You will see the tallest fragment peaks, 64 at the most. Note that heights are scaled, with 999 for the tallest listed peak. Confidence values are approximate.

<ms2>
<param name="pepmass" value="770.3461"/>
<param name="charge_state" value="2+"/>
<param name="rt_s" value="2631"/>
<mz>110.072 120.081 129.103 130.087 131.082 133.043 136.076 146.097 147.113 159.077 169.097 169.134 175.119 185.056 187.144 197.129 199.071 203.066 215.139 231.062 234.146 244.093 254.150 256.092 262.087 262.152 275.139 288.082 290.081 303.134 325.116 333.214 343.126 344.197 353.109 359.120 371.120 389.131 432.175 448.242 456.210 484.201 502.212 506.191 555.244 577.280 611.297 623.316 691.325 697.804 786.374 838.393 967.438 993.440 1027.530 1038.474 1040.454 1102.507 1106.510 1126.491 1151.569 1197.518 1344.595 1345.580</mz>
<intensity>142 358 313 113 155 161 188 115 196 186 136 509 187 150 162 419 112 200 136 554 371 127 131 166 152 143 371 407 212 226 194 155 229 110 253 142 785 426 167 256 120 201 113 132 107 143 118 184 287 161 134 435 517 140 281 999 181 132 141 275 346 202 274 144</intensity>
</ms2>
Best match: DDGTLAEFNEDVSK (prob. 99%)
Formula: C64H98N16O28
Calculated monoisotopic mass: 1538.6736 Da
Precursor error: +2.6 ppm
Matched intensity: 57%
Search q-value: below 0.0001
Observed mass: 1538.678 Da
Order not fixed by the main ion series: none
Peak labels:
120.08,immonium F
129.10,y(1)-H2O
130.09,y(1)-NH3
131.08,internal GT-CO
147.11,y(1)
159.08,internal GT
187.14,internal TL-CO
197.13,internal TL-H2O
203.07,a(2)
215.14,internal TL
231.06,b(2)
234.15,y(2)
244.09,internal NE
288.08,b(3)
333.21,y(3)
359.12,internal NED
371.12,b(4)-H2O
389.13,b(4)
448.24,y(4)
484.20,b(5)-H2O
502.21,b(5)
506.19,internal FNED
555.24,b(6)-H2O
577.28,y(5)
691.33,y(6)
838.39,y(7)
967.44,y(8)
1038.47,y(9)
1151.57,y(10)

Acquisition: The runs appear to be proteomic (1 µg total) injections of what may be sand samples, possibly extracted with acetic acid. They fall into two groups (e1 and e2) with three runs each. Digestion enzyme: trypsin. Precursor fragmentation: HCD.